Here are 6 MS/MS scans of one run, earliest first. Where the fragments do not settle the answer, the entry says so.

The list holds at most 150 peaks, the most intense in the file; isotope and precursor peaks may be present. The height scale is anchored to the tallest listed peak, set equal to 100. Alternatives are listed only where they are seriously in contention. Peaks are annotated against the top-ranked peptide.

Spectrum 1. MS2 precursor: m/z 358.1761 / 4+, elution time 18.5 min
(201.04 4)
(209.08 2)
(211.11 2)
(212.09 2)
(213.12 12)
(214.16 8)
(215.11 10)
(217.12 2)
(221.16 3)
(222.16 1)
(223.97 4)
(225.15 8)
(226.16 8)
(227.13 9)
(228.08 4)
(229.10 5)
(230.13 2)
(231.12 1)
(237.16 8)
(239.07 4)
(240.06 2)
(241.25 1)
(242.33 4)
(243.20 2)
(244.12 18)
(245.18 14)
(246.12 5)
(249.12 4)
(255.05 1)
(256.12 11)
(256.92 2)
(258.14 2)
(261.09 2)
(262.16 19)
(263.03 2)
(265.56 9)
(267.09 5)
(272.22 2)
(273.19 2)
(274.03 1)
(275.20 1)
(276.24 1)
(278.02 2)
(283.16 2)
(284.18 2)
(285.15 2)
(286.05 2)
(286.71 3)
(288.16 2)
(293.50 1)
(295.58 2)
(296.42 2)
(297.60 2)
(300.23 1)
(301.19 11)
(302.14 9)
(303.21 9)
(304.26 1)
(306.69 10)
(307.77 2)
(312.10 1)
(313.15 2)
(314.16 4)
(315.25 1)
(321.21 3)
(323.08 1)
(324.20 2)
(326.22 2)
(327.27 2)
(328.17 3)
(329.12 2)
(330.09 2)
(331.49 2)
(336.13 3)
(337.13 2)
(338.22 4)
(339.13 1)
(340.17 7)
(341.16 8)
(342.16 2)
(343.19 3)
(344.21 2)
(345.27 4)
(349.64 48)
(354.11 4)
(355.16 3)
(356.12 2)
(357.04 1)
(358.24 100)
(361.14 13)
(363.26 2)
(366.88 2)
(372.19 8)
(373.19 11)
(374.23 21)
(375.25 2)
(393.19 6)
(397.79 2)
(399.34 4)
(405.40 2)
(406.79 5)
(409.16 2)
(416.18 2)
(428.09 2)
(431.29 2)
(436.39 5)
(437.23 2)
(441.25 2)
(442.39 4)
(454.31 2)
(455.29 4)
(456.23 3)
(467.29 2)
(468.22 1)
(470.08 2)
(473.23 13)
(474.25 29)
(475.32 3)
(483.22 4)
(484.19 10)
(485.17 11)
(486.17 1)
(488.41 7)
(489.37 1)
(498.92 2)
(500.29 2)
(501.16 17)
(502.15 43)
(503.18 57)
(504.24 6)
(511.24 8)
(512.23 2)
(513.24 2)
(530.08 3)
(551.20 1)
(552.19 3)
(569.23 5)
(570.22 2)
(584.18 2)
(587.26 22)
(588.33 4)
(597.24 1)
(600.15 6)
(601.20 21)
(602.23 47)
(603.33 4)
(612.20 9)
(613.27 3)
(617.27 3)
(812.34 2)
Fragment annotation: 217.12 [b2] | 303.21 [y2] | 306.69 [y5^2+] | 374.23 [y3] | 375.25 [y3 M+1] | 406.79 [y7^2+] | 455.29 [b4] | 488.41 [y8^2+] | 511.24 [y4] | 512.23 [y4 M+1] | 600.15 [b5-H2O] | 612.20 [y5] | 613.27 [y5 M+1]
Likeliest peptide: SEHTYSLTHAQR (confidence 0.90)

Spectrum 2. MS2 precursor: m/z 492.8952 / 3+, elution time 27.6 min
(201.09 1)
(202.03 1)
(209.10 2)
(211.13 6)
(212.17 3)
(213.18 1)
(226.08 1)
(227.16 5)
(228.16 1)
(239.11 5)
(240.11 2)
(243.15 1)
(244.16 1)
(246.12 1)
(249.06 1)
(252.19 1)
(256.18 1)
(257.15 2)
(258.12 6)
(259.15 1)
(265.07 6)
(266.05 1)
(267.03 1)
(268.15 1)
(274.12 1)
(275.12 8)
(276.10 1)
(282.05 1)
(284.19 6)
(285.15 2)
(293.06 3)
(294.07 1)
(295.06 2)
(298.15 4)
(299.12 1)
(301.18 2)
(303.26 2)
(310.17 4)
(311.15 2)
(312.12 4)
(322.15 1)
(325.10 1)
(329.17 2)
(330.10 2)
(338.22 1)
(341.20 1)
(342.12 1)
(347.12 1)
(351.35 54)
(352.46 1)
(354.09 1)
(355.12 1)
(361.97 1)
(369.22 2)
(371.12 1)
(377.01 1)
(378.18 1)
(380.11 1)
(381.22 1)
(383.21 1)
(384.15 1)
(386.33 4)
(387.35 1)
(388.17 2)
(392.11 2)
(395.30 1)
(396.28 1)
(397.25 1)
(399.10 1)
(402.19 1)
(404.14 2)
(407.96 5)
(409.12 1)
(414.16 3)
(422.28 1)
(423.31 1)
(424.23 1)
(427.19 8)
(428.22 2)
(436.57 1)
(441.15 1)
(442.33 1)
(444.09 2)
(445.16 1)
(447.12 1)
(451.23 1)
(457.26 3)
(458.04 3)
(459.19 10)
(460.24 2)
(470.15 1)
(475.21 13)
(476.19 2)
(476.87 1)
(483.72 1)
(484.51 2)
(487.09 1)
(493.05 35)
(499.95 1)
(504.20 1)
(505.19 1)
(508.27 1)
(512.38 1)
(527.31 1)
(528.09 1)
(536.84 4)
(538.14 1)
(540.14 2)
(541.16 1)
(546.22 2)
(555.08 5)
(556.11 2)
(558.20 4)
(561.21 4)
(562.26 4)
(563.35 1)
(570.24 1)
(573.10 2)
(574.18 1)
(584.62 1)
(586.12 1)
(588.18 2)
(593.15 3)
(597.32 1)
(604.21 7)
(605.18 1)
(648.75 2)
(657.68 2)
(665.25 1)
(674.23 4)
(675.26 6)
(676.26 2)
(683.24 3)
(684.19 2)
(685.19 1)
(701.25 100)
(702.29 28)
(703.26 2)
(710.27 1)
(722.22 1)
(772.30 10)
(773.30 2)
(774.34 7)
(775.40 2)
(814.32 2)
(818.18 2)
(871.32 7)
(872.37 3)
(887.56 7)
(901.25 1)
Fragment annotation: 211.13 [a2] | 239.11 [b2] | 459.19 [y4] | 460.24 [y4 M+1] | 558.20 [y5] | 774.34 [y7] | 775.40 [y7 M+1]
Likeliest peptide: HTDSFDDTVANVR (confidence 0.90)

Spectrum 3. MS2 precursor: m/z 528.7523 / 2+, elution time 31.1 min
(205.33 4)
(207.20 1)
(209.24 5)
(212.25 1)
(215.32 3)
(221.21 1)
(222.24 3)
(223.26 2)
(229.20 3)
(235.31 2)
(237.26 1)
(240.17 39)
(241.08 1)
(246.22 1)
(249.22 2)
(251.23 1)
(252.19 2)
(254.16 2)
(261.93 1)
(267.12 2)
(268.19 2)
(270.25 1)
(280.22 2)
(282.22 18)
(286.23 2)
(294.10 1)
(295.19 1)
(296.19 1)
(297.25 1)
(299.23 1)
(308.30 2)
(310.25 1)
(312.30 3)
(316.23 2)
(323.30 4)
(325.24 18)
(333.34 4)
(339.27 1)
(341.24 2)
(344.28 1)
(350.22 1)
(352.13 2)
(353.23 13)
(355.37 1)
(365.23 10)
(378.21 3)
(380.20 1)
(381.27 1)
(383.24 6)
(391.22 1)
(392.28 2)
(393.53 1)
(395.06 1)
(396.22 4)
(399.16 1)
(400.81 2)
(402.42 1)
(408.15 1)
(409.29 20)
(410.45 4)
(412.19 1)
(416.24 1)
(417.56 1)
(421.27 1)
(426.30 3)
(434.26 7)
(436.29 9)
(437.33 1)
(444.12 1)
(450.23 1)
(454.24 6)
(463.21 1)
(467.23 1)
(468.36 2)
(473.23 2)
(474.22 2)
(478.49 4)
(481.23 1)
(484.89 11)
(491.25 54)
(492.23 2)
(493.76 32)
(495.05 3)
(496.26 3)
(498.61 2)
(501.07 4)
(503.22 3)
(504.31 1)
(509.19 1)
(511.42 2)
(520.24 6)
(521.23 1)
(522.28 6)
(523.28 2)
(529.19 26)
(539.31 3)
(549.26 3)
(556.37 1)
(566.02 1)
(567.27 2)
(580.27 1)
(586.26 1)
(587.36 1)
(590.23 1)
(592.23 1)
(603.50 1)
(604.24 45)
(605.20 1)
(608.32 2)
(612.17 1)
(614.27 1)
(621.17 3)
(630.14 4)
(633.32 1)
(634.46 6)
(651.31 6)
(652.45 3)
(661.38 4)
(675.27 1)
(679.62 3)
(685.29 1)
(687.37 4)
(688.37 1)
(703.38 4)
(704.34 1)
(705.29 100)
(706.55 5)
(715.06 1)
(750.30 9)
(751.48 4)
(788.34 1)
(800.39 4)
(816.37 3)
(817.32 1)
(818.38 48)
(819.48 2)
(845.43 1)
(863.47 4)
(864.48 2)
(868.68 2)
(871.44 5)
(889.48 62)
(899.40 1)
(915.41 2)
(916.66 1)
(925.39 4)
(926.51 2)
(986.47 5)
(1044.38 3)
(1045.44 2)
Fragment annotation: 353.23 [y6^2+] | 503.22 [y4] | 504.31 [y4 M+1] | 634.46 [y5] | 687.37 [y6-H2O] | 688.37 [y6-H2O M+1] | 705.29 [y6] | 925.39 [y8] | 926.51 [y8 M+1]
Likeliest peptide: MGYAMTNIR (confidence 0.80); or something else (confidence 0.20)

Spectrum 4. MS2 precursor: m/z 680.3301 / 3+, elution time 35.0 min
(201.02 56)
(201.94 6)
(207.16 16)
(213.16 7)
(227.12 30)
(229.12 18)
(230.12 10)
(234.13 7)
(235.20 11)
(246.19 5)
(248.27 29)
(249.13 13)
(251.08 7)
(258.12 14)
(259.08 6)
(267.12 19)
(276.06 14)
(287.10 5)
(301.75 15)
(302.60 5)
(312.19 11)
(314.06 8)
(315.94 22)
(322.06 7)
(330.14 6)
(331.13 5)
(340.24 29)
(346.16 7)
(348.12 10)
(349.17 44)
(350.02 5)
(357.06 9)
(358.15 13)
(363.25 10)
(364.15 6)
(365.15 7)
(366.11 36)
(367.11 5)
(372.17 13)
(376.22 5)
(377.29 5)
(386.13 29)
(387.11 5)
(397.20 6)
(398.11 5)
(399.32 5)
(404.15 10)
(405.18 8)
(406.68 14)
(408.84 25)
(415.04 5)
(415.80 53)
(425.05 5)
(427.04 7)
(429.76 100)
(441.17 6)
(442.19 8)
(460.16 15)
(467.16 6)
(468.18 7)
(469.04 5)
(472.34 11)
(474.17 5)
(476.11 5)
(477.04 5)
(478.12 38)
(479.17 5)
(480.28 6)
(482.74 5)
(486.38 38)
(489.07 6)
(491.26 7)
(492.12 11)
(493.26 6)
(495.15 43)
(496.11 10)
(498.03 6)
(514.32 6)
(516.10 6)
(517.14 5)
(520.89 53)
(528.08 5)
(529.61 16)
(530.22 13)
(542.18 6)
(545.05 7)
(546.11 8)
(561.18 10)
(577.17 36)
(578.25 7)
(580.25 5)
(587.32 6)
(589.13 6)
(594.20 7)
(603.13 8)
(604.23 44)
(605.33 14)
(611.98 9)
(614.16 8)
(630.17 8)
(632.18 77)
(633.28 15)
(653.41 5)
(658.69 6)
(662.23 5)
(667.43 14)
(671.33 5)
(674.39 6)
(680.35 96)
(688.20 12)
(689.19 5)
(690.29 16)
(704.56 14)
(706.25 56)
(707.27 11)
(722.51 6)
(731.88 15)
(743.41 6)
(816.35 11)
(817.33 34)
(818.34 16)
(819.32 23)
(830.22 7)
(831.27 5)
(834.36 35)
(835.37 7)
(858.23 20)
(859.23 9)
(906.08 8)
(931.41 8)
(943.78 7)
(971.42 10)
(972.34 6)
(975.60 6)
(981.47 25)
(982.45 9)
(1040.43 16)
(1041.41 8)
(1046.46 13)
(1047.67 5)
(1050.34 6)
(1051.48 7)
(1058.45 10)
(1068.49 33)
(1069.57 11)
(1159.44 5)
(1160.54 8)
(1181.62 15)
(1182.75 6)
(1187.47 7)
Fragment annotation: 201.02 [a2] | 229.12 [b2] | 248.27 [b4^2+ or y2] | 348.12 [b3-H2O] | 349.17 [y3] | 350.02 [y3 M+1] | 366.11 [b3] | 367.11 [b3 M+1] | 429.76 [b7^2+] | 460.16 [y4-H2O] | 478.12 [y4] | 479.17 [y4 M+1] | 486.38 [b8^2+] | 491.26 [y8^2+] | 495.15 [b4] | 496.11 [b4 M+1] | 529.61 [b9^2+] | 577.17 [y5] | 578.25 [y5 M+1] | 604.23 [y15^3+ or a5] | 614.16 [b5-H2O] | 632.18 [b5] | 633.28 [b5 M+1] | 667.43 [b11^2+] | 704.56 [y12^2+] | 706.25 [y6] | 707.27 [y6 M+1] | 731.88 [b12^2+] | 816.35 [y7-H2O] | 817.33 [y7-NH3] | 818.34 [y7-NH3 M+1] | 834.36 [y7] | 835.37 [y7 M+1] | 858.23 [b7] | 859.23 [b7 M+1] | 971.42 [b8] | 972.34 [b8 M+1] | 981.47 [y8] | 982.45 [y8 M+1] | 1040.43 [b9-H2O] | 1041.41 [b9-H2O M+1] | 1058.45 [b9] | 1068.49 [y9] | 1069.57 [y9 M+1] | 1181.62 [y10] | 1182.75 [y10 M+1]
Likeliest peptide: DLHEHPELSFQEVETTK (confidence 0.99)

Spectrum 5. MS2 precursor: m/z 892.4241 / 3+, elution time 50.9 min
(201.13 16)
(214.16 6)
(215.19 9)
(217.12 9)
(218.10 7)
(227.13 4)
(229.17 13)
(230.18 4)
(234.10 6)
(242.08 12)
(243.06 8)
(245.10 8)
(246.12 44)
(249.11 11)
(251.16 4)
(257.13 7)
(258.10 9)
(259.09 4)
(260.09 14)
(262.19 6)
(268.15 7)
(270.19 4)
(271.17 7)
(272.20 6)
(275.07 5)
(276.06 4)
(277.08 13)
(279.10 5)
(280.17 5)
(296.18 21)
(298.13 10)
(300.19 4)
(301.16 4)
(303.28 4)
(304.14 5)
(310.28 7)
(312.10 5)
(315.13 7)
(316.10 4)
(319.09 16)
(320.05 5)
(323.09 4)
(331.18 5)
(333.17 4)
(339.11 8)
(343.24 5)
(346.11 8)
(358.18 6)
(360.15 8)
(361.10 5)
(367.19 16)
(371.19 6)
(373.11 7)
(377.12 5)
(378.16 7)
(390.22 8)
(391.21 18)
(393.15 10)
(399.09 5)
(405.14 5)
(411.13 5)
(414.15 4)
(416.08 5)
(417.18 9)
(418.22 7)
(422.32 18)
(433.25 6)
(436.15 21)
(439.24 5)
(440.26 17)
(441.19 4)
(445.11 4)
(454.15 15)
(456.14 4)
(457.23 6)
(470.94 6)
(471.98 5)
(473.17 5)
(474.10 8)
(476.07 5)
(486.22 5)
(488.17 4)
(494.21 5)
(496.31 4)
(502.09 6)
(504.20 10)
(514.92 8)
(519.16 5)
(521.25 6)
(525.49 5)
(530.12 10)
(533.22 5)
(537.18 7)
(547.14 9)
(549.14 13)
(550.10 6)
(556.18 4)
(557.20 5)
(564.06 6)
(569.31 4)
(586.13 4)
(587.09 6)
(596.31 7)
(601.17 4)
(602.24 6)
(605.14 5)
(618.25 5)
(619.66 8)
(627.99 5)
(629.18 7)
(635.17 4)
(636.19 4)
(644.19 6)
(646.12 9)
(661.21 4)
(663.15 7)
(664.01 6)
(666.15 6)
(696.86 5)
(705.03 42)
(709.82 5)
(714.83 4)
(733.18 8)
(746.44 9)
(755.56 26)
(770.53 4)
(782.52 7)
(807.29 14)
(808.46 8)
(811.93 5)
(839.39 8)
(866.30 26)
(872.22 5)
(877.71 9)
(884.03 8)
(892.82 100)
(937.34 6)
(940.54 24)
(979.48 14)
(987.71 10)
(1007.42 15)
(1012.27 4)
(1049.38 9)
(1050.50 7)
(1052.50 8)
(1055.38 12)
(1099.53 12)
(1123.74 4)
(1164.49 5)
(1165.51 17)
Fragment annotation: 246.12 [b2] | 275.07 [y2] | 393.15 [b3] | 422.32 [y3] | 537.18 [y4] | 705.03 [y12^2+] | 755.56 [y13^2+] | 807.29 [y7] | 808.46 [y7 M+1] | 811.93 [y14^2+] | 877.71 [y15^2+] | 1007.42 [y18^2+] | 1164.49 [y10]
Likeliest peptide: MNFGNVSTAMITPFDNKGNVDFQK (confidence 0.99)

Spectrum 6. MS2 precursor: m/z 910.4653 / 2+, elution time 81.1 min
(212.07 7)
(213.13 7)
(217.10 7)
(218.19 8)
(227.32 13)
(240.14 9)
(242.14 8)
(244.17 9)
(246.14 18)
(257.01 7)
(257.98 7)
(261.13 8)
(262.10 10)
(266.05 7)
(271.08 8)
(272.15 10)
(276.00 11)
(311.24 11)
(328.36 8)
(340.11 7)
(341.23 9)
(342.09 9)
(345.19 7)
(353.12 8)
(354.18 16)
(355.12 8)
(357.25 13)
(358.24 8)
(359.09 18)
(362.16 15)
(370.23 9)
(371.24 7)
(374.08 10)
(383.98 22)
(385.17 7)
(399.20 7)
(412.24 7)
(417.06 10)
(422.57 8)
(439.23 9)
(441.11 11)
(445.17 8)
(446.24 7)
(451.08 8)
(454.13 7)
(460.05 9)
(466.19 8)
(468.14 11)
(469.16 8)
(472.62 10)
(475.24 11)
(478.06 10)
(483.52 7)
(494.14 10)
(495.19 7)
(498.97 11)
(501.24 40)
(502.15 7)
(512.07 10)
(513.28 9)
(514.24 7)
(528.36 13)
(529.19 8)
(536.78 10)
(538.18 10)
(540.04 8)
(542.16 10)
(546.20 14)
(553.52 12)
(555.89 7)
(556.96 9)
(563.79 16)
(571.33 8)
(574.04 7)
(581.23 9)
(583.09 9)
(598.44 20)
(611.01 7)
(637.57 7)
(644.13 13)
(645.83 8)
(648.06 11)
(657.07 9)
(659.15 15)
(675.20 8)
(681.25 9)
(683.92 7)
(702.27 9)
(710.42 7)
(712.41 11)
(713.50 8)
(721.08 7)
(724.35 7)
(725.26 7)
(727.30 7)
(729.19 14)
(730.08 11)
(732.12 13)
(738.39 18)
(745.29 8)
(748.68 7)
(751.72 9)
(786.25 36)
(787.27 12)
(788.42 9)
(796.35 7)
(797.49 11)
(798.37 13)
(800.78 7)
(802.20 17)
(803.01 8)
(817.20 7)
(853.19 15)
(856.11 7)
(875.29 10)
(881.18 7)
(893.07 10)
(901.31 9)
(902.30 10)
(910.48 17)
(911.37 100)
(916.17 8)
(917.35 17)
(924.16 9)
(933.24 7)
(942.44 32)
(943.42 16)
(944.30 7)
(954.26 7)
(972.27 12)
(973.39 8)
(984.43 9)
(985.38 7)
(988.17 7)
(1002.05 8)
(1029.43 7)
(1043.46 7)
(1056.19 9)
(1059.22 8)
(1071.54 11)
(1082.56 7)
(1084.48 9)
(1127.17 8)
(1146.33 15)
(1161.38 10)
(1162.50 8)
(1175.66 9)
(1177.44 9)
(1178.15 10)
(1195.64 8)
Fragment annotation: 242.14 [b2] | 353.12 [b3-NH3] | 370.23 [b3] | 441.11 [b4] | 659.15 [b6]
Likeliest peptide: LQQAAFQESIQQAASIS (confidence 0.30); or QLQAAFQESIQQAASIS (confidence 0.15); or something else (confidence 0.55)

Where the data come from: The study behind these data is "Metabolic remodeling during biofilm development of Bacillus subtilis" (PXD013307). Origin (species): Bacillus subtilis subsp. subtilis NCIB 3610 = ATCC 6051 = DSM 10. Sample details: strain: NCIB 3610; material: pellicle biofilm cells; time: 28 h. Digested with trypsin. The data were collected using HCD fragmentation. Fragment m/z values are accurate only to about 0.5.